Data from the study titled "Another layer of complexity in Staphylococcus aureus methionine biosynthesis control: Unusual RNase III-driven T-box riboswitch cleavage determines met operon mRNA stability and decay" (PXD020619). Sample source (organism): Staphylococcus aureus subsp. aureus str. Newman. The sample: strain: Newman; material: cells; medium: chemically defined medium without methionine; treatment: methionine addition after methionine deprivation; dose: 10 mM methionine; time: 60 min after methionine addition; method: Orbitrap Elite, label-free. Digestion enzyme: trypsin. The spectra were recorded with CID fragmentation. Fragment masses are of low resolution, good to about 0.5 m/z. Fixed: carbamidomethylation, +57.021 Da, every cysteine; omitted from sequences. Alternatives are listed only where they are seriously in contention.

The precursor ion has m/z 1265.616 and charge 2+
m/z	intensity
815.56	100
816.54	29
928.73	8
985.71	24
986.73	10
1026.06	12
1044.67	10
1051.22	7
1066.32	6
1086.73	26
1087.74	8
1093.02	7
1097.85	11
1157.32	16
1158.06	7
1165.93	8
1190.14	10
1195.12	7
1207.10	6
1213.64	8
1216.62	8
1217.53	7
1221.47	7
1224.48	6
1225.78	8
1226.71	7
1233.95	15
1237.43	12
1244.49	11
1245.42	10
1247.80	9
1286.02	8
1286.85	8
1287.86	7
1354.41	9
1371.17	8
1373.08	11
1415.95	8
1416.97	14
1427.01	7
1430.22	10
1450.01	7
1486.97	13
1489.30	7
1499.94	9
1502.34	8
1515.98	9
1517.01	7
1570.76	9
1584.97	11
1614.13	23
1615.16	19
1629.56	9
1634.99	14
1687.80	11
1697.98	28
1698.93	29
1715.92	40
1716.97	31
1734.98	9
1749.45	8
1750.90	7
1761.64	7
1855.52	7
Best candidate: SLETFTM[+15.9949]AFAEEATGIPESELIK
Match probability: 90%
Lower-ranked matches: none close
Elemental formula: C112H176N24O40S; Monoisotopic mass: 2529.2196 Da; Matched intensity: 50%; Cleavages seen: 8 of 22; Organism: Staphylococcus aureus; Observed mass: 2529.217 Da; Residues the ladder does not order: S1-L2, E3-F9, E12-A13, P17-K23
Labelled peaks: 815.56 -> y7, 816.54 -> y7 iso1, 928.73 -> y8, 985.71 -> y9, 986.73 -> y9 iso1, 1044.67 -> b9, 1086.73 -> y10, 1087.74 -> y10 iso1, 1165.93 -> y21^2, 1216.62 -> a11, 1244.49 -> b11, 1245.42 -> b11 iso1, 1286.85 -> y12, 1287.86 -> y12 iso1, 1415.95 -> y13, 1486.97 -> y14, 1697.98 -> b16-18, 1698.93 -> b16-18 iso1, 1715.92 -> b16, 1716.97 -> b16 iso1